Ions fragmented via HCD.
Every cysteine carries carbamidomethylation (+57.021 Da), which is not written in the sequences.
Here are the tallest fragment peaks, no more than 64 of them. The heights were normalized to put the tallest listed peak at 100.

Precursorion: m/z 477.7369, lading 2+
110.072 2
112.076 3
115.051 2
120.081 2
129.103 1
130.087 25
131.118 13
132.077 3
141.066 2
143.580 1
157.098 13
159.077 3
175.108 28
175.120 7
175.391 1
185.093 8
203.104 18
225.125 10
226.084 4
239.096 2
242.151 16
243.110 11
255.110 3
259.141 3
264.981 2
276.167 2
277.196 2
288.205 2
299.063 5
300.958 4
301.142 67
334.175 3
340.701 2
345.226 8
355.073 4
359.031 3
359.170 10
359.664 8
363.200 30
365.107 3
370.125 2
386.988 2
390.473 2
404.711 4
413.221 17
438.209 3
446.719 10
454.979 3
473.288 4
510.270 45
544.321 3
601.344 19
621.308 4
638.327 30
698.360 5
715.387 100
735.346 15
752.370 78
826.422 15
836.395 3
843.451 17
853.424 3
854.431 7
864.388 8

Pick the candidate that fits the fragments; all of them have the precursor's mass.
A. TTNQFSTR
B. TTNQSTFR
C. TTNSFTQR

Pick A, TTNQFSTR.

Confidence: 0.99
Peak labels: [(120.081, "imm. F"), (175.108, "a2"), (175.120, "y1"), (185.093, "b2-H2O"), (203.104, "b2"), (259.141, "y2-NH3"), (276.167, "y2"), (363.200, "y3"), (510.270, "y4"), (621.308, "y5-NH3"), (638.327, "y5"), (735.346, "y6-NH3"), (752.370, "y6"), (836.395, "y7-NH3"), (853.424, "y7")]